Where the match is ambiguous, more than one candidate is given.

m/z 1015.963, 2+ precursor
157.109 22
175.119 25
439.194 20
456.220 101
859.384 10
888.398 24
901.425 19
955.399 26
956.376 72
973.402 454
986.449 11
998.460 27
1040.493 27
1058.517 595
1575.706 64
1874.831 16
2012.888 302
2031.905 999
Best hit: RPSDIC[Carbamidomethyl]EDPHMFVGGASR
How sure: 0.60
Competing matches: -
Neutral mass: 2029.911 Da
Annotated peaks: y1-18 (157.109) | y1 (175.119) | b4-17 (439.194) | b4 (456.220) | b8-18 (955.399) | b8-17 (956.376) | b8 (973.402) | y10 (1058.517) | y14 (1575.706) | y17 (1874.831)

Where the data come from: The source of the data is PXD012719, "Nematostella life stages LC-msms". In terms of species, the sample is from Nematostella vectensis. Digested with trypsin. The measurements were made on Q Exactive. Peaks come from MaxQuant's processed lists, in which most multiply charged fragments are given as 1+.